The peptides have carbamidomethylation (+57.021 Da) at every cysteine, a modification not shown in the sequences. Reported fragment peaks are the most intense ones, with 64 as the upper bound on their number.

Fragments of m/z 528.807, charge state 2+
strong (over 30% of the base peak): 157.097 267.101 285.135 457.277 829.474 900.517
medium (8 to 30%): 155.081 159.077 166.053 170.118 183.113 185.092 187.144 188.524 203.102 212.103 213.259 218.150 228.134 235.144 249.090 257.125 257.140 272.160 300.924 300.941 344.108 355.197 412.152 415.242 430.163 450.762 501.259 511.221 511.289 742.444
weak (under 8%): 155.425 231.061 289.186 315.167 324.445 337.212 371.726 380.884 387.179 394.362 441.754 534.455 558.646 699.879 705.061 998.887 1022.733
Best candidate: GVASK[hydroxyisobutyryl]APAAAK
How sure: fairly high
Mods: hydroxyisobutyrylation on K5 | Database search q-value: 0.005 | Neutral mass: 1055.599 Da | Order not fixed by the main ion series: G1-V2, K5-A6, P7-A8, A10-K11
Assignments: b(2) 157.10; y(2) 218.15; b(3) 228.13; y(3)-17 272.16; y(3) 289.19; b(4) 315.17; y(7)^2 371.73; y(8)^2 415.24; y(9)-18^2 441.75; y(9)^2 450.76; y(5) 457.28; b(5)-18 511.29; y(7) 742.44; y(8) 829.47; y(9) 900.52

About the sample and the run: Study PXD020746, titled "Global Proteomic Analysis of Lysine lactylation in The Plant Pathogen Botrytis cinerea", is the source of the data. Proteome-wide survey of lysine lactylation in the necrotrophic plant pathogen Botrytis cinerea. Mycelial proteins from a pooled set of cultures were digested, lactylated peptides were enriched with a pan anti-lactyllysine antibody and identified by LC-MS/MS; there is no comparison between conditions. Recorded for this sample: organism: Botrytis cinerea; strain: B05.10; material: mycelium; genotype: wild type; medium: YEPD; extract: anti-lactyllysine enriched tryptic peptides. Cleaved with trypsin. The fragmentation method was HCD, and the measurements were made on Q Exactive HF.